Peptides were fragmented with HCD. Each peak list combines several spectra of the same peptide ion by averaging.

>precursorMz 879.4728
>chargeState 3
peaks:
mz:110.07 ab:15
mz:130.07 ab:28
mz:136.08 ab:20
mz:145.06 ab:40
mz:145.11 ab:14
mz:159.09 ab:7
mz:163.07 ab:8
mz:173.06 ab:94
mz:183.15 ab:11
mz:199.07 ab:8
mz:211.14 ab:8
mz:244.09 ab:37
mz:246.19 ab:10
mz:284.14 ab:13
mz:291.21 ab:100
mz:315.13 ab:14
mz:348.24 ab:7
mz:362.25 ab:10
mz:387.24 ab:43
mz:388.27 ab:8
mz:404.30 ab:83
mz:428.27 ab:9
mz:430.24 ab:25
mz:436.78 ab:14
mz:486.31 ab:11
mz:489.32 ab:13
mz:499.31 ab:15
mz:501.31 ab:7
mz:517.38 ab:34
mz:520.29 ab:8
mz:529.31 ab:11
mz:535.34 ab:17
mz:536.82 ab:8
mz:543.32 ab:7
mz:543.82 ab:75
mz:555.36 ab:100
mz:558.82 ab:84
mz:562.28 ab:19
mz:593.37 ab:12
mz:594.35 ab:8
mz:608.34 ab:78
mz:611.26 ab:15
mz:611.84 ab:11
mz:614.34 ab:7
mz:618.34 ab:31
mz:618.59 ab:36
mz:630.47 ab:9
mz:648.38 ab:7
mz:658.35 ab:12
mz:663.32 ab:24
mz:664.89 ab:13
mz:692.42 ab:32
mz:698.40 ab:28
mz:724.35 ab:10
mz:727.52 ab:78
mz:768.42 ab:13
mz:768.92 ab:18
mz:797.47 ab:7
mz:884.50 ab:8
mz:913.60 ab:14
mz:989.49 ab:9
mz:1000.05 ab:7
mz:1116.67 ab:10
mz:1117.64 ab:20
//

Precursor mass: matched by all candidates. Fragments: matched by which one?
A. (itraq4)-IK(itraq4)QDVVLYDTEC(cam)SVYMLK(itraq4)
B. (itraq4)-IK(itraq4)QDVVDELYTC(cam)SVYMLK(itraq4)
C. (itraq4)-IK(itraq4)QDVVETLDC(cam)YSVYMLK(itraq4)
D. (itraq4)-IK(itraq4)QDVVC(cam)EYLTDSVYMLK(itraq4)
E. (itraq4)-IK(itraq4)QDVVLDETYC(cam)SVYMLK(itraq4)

(B)
Match counts for b and y ions: 9 for A, 12 for B, 9 for C, 10 for D and 10 for E.

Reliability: near certain, 99%
Labelled peaks:
136.08 → immonium Y
145.11 → intact tag
291.21 → y1
387.24 → b4^2
404.30 → y2
436.78 → b5^2
486.31 → b6^2
535.34 → y3
543.82 → b7^2
608.34 → b8^2
664.89 → b9^2
698.40 → y4
797.47 → y5
884.50 → y6